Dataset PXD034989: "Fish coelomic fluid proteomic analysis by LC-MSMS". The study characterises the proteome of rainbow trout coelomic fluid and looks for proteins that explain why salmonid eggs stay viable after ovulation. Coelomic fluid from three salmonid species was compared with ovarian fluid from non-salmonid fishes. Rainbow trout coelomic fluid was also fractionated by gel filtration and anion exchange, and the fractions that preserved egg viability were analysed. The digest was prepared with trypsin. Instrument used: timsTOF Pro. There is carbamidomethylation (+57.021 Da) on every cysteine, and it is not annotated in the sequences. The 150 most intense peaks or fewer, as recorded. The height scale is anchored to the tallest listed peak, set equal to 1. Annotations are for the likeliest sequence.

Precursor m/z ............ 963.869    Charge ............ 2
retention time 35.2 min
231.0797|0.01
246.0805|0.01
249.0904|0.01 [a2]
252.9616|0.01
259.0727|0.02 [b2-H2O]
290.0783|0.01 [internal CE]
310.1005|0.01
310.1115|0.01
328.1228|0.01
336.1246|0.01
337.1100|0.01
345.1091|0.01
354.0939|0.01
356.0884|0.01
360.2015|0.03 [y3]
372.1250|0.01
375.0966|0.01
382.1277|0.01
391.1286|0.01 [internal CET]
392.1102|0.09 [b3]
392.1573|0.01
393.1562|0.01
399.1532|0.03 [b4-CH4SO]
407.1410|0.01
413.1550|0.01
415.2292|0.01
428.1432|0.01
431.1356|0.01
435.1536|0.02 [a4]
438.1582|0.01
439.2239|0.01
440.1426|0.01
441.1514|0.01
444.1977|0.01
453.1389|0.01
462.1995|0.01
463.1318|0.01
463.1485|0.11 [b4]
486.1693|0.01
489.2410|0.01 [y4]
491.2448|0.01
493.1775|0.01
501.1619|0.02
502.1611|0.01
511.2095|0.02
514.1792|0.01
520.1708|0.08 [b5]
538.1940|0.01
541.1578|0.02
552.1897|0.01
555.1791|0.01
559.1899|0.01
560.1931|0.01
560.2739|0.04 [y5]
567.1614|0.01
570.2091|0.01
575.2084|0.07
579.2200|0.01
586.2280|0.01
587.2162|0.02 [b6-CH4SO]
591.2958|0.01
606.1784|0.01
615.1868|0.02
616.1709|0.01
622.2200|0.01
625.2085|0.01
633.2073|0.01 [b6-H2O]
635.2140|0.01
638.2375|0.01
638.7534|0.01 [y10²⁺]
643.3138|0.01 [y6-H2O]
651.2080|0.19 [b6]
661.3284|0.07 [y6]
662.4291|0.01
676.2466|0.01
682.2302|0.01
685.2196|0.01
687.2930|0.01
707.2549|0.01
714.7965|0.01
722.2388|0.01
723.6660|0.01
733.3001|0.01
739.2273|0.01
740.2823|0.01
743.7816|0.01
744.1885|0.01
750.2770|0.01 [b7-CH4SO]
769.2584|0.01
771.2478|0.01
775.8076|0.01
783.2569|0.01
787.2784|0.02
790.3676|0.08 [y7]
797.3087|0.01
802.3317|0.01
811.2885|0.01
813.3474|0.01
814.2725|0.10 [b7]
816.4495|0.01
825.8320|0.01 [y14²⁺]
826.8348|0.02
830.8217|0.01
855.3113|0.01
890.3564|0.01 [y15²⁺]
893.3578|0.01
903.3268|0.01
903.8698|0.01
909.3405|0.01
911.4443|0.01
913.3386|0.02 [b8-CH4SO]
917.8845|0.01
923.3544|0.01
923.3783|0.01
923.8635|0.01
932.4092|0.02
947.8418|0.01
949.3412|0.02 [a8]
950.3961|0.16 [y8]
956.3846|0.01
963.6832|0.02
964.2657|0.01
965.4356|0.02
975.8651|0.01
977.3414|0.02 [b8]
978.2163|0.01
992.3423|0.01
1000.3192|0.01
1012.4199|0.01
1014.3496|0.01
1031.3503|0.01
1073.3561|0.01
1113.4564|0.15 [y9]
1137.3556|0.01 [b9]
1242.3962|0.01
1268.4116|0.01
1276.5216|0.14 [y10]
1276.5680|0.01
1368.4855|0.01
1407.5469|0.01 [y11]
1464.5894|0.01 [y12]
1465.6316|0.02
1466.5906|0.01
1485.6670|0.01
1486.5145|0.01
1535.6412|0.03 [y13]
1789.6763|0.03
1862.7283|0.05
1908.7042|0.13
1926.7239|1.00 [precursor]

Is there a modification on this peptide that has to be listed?
Yes, as follows: oxidation on M1.

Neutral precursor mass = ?
Mass (neutral) 1925.723 Da, computed as (m/z − 1.00728) × 2.

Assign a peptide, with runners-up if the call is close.
M[Oxidation]EDAGMYYCETAEQGR
Estimated probability: 0.99

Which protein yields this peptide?
C1 inhibitor (c1 Inh, Q70W32, Oncorhynchus mykiss), residues 192 to 207; number of other genes with the same peptide: 2.

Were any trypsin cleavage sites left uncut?
None were missed.

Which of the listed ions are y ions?
y3, y4, y5, y6, y7, y8, y9, y10, y11, y12, y13, y14 and y15.